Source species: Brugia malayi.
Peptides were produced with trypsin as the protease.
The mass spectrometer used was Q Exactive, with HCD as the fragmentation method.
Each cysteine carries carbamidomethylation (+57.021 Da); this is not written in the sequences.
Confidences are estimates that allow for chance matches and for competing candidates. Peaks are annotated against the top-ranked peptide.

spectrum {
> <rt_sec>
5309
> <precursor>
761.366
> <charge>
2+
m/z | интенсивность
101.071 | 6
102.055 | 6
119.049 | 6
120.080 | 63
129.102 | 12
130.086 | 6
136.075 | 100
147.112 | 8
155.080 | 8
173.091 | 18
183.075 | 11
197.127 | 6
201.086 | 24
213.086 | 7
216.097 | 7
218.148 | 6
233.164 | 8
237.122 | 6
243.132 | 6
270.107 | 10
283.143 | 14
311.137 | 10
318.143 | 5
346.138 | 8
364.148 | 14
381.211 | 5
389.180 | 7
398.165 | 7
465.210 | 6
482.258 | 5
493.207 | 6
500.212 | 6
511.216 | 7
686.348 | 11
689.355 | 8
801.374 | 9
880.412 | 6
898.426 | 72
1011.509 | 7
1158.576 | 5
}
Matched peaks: {"147.112": "y1", "218.148": "y2", "381.211": "y3", "482.258": "y4", "686.348": "y6", "801.374": "y7", "898.426": "y8", "1011.509": "y9", "1158.576": "y10", "201.086": "b2", "364.148": "b3", "511.216": "b4", "129.102": "y1-H2O", "130.086": "y1-NH3", "880.412": "y8-H2O", "183.075": "b2-H2O", "346.138": "b3-H2O", "493.207": "b4-H2O", "102.055": "a1", "173.091": "a2", "213.086": "int. PN(+0.98)", "270.107": "int. PN(+0.98)G", "283.143": "int. YF-CO", "311.137": "int. YF", "120.080": "F immonium", "136.075": "Y immonium"}
First choice: EAYFLPN(+0.98)GFTYAK
P(correct): 99%
Mods: deamidation on N7
Elemental formula: C74H100N14O21
Bond coverage: 10 of 12
Order not fixed by the main ion series: E1-A2, G8-F9